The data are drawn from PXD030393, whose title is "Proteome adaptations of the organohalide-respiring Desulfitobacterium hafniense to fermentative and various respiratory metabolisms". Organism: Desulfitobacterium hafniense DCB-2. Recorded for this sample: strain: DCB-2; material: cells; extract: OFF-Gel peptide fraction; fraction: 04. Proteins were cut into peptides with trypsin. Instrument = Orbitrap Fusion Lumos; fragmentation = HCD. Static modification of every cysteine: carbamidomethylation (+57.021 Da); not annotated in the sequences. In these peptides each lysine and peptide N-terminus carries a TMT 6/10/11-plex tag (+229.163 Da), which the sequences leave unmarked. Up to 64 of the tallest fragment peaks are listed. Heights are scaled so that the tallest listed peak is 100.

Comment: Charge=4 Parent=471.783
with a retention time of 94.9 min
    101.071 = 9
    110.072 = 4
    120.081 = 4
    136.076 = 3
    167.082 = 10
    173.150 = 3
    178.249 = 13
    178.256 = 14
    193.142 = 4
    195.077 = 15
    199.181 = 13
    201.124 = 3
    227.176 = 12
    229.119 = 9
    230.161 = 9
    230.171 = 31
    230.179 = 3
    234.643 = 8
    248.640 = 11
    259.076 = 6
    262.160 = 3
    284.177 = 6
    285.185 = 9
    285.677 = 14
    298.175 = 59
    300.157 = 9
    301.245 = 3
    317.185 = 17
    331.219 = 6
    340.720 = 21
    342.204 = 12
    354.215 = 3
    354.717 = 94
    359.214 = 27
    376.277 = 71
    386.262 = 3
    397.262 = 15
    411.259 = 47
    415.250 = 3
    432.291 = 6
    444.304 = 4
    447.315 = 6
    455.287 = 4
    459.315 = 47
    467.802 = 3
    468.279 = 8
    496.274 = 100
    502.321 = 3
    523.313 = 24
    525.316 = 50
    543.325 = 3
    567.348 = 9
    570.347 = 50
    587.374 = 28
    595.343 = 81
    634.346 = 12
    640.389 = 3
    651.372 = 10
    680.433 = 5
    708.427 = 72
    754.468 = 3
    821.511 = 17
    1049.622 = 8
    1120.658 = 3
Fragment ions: 376.277: y1 | 523.313: y2 | 262.160: y2 2+ | 651.372: y3 | 359.214: b1 | 496.274: b2 | 248.640: b2 2+ | 595.343: b3 | 298.175: b3 2+ | 708.427: b4 | 354.717: b4 2+ | 821.511: b5 | 411.259: b5 2+ | 467.802: b6 2+ | 1049.622: b7 | 525.316: b7 2+ | 1120.658: b8 | 459.315: y2-CH4SO | 230.161: y2-CH4SO 2+ | 587.374: y3-CH4SO | 634.346: y3-NH3 | 331.219: a1 | 468.279: a2 | 567.348: a3 | 680.433: a4 | 199.181: internal-LI-CO | 201.124: internal-LD-CO | 227.176: internal-LI | 229.119: internal-LD | 300.157: internal-LDA | 342.204: internal-ILD | 455.287: internal-LILD | 101.071: immonium Q | 110.072: immonium H | 230.171: intact tag
Hits:
1. EHVLILDAIQM(+15.99)K	99%
Modified residues: oxidation on M11
Theoretical neutral mass: 1883.0956 Da
Explained intensity: 78%
Bonds covered: 11 of 11
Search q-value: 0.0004
Source protein: GntR domain protein (Dhaf_3405, B8FPJ1)
Organism: Desulfitobacterium hafniense
Observed mass: 1883.103 Da
Order not shown by the fragments: none